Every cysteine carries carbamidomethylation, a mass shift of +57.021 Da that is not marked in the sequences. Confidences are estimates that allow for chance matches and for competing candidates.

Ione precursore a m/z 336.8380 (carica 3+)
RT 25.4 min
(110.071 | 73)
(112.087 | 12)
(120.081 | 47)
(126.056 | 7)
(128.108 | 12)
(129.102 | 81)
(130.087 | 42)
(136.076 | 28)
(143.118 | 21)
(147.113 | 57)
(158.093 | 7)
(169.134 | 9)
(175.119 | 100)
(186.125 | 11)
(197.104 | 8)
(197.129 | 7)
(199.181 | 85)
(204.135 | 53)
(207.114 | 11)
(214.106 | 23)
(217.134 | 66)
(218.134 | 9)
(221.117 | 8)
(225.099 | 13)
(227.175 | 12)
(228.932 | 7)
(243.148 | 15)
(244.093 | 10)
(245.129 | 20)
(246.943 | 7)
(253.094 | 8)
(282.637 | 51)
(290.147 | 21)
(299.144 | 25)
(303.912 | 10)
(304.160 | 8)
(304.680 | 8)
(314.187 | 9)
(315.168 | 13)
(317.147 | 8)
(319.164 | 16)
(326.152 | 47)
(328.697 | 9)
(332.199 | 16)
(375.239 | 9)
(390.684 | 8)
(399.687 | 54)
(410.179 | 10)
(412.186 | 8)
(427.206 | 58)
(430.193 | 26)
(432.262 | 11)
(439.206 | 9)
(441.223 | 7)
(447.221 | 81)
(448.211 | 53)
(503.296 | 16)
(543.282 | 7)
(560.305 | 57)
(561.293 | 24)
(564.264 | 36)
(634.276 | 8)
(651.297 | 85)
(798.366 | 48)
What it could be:
#1 IPFSHHDR (0.99)
Precursor error: -1.5 ppm | Share of listed intensity explained: 52% | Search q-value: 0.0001 | Measured neutral mass: 1007.492 Da | Residues whose order the peaks leave open: none
Fragment annotation: 175.119: y1 | 290.147: y2 | 427.206: y3 | 214.106: y3++ | 564.264: y4 | 282.637: y4++ | 651.297: y5 | 326.152: y5++ | 798.366: y6 | 399.687: y6++ | 448.211: y7++ | 299.144: y7+++ | 158.093: y1-NH3 | 410.179: y3-NH3 | 634.276: y5-NH3 | 317.147: y5-H2O++ | 390.684: y6-H2O++ | 439.206: y7-H2O++ | 197.104: internal SH-CO | 217.134: internal PF-CO | 225.099: internal SH | 245.129: internal PF | 253.094: internal HD | 110.071: immonium H | 112.087: immonium R-NH3 | 120.081: immonium F

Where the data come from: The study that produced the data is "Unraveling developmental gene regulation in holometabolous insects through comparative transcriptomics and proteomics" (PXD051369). This one is from Bombyx mori. Recorded for this sample: material: whole animal; time: pupa, day 3 post-pupation; stage: pupa. The proteins were cleaved with trypsin. The instrument in this experiment was Orbitrap Exploris 480; ions were fragmented by HCD.